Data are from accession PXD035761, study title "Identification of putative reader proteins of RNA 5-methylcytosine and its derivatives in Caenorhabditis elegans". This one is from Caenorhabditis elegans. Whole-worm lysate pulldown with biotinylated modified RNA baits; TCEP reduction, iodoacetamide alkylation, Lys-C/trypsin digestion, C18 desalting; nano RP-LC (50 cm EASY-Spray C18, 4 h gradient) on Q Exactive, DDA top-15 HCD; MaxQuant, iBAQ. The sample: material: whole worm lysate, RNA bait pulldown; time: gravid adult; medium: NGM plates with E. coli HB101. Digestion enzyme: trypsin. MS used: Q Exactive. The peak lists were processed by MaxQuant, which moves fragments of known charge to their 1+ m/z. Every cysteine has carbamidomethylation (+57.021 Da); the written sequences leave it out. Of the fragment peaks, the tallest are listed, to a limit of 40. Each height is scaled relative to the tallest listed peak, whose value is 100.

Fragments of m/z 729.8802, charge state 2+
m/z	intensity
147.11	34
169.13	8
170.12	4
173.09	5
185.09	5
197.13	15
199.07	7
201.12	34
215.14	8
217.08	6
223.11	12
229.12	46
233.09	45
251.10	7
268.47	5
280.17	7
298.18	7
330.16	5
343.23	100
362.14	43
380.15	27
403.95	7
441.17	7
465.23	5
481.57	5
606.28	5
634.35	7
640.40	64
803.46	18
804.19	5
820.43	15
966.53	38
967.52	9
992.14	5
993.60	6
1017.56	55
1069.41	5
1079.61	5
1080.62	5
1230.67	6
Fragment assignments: y3 at 343.23 | y6 at 640.40 | b2-H2O at 233.09 | b3-H2O at 362.14 | y8 at 966.53 | internal-TV at 201.12 | y1 at 147.11 | b3 at 380.15 | y7 at 803.46 | internal-VP at 197.13 | a2 at 223.11 | internal-VP-CO at 169.13 | internal-SE-H2O at 199.07 | b2 at 251.10 | internal-PTV-H2O at 280.17 | internal-PTV at 298.18 | internal-SE at 217.08 | y9 at 1079.61 | internal-SEI at 330.16
Leading candidate: YSEIYYPTVPVK - 99%
Modifications: none
Formula: C71H103N13O20
Precursor mass error: +1.1 ppm
Matched intensity: 69%
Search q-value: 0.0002
Neutral mass: 1457.746 Da